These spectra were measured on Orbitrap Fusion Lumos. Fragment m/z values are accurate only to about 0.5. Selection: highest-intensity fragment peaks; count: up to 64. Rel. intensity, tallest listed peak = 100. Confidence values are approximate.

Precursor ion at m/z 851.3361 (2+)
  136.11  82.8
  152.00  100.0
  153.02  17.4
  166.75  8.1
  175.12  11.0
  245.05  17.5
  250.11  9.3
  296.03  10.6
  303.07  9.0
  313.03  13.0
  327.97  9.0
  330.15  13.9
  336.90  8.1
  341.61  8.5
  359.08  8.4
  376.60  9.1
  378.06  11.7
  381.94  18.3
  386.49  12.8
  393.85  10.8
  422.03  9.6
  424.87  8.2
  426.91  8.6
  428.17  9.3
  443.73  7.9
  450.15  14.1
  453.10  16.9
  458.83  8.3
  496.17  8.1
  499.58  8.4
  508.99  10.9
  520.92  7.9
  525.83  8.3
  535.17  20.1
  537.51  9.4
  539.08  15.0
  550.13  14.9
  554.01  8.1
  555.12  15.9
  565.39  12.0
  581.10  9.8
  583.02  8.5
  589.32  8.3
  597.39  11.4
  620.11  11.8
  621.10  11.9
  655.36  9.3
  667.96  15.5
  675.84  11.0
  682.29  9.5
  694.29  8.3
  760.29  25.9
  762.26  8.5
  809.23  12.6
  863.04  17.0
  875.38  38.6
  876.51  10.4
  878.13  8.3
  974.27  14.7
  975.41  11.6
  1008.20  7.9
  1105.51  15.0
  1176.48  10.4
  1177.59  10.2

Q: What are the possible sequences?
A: S[Phospho]QDDAMVDYFFQR (confidence 99%)

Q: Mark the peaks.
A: 136.11 immonium Y, 175.12 y1, 296.03 b2, 303.07 y2, 313.03 b3-98, 428.17 b4-98, 450.15 y3, 508.99 b4-17, 597.39 y4, 760.29 y5, 809.23 b7-18, 875.38 y6, 876.51 y6 M+1, 1105.51 y8, 1176.48 y9